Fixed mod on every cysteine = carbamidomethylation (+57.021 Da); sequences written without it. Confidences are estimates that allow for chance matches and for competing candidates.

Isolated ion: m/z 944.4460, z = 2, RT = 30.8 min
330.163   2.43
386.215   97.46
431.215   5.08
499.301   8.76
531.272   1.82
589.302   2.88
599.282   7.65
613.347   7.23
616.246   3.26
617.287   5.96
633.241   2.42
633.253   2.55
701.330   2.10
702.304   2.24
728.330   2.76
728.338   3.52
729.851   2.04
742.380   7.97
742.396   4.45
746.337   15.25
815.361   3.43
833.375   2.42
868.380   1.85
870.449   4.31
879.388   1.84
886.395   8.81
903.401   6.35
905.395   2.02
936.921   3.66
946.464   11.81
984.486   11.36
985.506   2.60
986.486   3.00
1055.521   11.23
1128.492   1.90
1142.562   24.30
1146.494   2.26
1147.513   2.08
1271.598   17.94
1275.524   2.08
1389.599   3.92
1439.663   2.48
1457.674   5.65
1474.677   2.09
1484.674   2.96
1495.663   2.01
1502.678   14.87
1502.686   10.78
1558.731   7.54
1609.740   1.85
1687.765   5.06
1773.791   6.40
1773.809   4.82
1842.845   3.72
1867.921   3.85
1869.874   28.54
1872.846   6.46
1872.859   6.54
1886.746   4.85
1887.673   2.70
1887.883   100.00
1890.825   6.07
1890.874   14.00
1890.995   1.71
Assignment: ISETWESANQENIPNR
Probability correct: 0.99
Competing matches: none close
Mods: none
Calculated mass: 1886.8759 Da
Error: +0.8 ppm
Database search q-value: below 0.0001
Precursor neutral mass: 1886.877 Da
Order not fixed by the main ion series: I1-S2, P14-R16
Explained peaks:
330.16	b3+
386.22	y3+
431.22	b4+
499.30	y4+
589.30	a5+
599.28	b5-H2O+
613.35	y5+
617.29	b5+
728.33	b6-H2O+
742.38	y6+
746.34	b6+
815.36	b7-H2O+
833.38	b7+
870.45	y7+
879.39	y15-NH3++
886.40	b8-H2O+
984.49	y8+
1055.52	y9+
1128.49	b10-H2O+
1142.56	y10+
1146.49	b10+
1271.60	y11+
1275.52	b11+
1389.60	b12+
1439.66	y12-H2O+
1457.67	y12+
1474.68	a13+
1484.67	b13-H2O+
1502.68	b13+
1558.73	y13+
1687.77	y14+
1887.88	precursor+

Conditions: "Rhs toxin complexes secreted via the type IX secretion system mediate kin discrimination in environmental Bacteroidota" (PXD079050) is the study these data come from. Sample: Chryseobacterium nematophagum. The sample: material: culture supernatant (secreted proteins); time: overnight culture; extract: TCA precipitation. Proteolysis was carried out with trypsin. The instrument was timsTOF HT.